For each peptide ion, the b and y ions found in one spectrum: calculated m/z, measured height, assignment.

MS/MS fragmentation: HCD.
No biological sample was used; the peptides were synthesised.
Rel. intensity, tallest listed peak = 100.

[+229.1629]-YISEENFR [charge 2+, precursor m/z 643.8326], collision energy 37
175.1190[85.0] = y1+,
322.1874[18.0] = y2+,
393.2336[100.0] = b1+,
436.2303[55.0] = y3+,
506.3176[50.0] = b2+,
565.2729[46.0] = y4+,
593.3496[35.0] = b3+,
722.3922[60.0] = b4+,
781.3475[44.0] = y6+,
851.4348[64.0] = b5+,
894.4316[48.0] = y7+,
965.4777[42.0] = b6+

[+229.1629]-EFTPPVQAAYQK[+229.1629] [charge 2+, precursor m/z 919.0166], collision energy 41
359.2128[100.0] = b1+,
376.2757[97.0] = y1+,
504.3343[30.0] = y2+,
506.2812[65.0] = b2+,
607.3289[59.0] = b3+,
615.8558[13.0] = y9++,
667.3976[28.0] = y3+,
738.4348[22.0] = y4+,
809.4719[14.0] = y5+,
900.5028[9.0] = b6+,
937.5305[8.0] = y6+,
1099.5985[5.0] = b8+,
1133.6516[11.0] = y8+,
1230.7043[13.0] = y9+

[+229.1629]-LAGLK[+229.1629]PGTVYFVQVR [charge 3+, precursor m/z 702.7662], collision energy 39
175.1190[49.0] = y1+,
274.1874[7.0] = y2+,
343.2543[52.0] = b1+,
402.2459[8.0] = y3+,
414.2914[24.0] = b2+,
471.3311[100.0] = b5++,
501.3144[7.0] = y4+,
548.3682[9.0] = b7++,
584.3969[23.0] = b4+,
598.8920[32.0] = b8++,
648.4262[42.0] = b9++,
729.9579[62.0] = b10++,
761.9508[15.0] = y11++,
803.4921[44.0] = b11++,
811.4461[19.0] = y6+,
818.4928[5.0] = y12++,
847.0035[19.0] = y13++,
853.0263[23.0] = b12++,
882.5221[37.0] = y14++,
910.5145[12.0] = y7+,
917.0555[6.0] = b13++,
941.6548[5.0] = b5+,
966.5898[7.0] = b14++,
1011.5622[7.0] = y8+,
1068.5836[10.0] = y9+,
1165.6365[85.0] = y10+

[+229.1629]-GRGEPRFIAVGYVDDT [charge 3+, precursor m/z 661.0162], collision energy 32
120.0655[28.7] = y1+,
235.0925[25.5] = y2+,
315.1821[24.5] = b4++,
350.1194[5.3] = y3+,
441.7590[4.3] = b6++,
443.2928[2.1] = b2+,
571.8352[5.3] = b8++,
607.3538[14.9] = b9++,
629.3568[20.2] = b4+,
656.8880[20.2] = b10++,
685.3987[68.1] = b11++,
766.9304[100.0] = b12++,
816.4646[31.9] = b13++,
873.9781[45.7] = b14++,
931.4915[29.8] = b15++,
1352.6844[3.2] = y12+

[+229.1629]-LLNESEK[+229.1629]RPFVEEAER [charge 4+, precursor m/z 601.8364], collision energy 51
175.1190[100.0] = y1+,
304.1616[6.0] = y2+,
343.2543[69.0] = b1+,
375.1987[27.0] = y3+,
456.3383[34.0] = b2+,
504.2412[19.0] = y4+,
558.3311[2.0] = b10+++,
570.3813[30.0] = b3+,
612.3214[2.0] = y13+++,
633.2839[14.0] = y5+,
636.8818[3.0] = b7++,
699.4238[15.0] = b4+,
732.3522[11.0] = y6+,
745.4199[2.0] = y10++,
786.4559[6.0] = b5+,
879.4207[7.0] = y7+,
915.4985[6.0] = b6+,
976.4734[24.0] = y8+

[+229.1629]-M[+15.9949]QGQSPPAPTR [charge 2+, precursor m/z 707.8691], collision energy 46
175.1190[74.0] = y1+,
373.2194[33.0] = y3+,
377.2056[10.0] = b1+,
541.3093[19.0] = y5+,
562.2856[6.0] = b3+,
638.3621[100.0] = y6+,
690.3442[8.0] = b4+,
725.3940[22.0] = y7+,
777.3763[7.0] = b5+,
853.4526[9.0] = y8+,
910.4741[31.0] = y9+,
1038.5327[29.0] = y10+

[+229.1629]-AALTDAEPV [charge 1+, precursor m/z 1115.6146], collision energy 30
215.1390[6.0] = y2+,
301.2073[12.0] = b1+,
372.2444[21.0] = b2+,
485.3285[25.0] = b3+,
586.3762[14.0] = b4+,
701.4031[70.0] = b5+,
772.4402[36.0] = b6+,
901.4828[100.0] = b7+,
998.5356[3.0] = b8+

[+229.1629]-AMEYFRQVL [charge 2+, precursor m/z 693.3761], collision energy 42
132.1019[10.0] = y1+,
231.1703[14.0] = y2+,
301.2073[43.0] = b1+,
359.2289[2.0] = y3+,
432.2478[26.0] = b2+,
514.2653[40.0] = b6++,
515.3300[10.0] = y4+,
561.2904[100.0] = b3+,
578.2946[9.0] = b7++,
662.3984[7.0] = y5+,
724.3537[86.0] = b4+,
825.4617[19.0] = y6+,
871.4221[27.0] = b5+,
954.5043[9.0] = y7+,
1027.5232[5.0] = b6+,
1085.5448[12.0] = y8+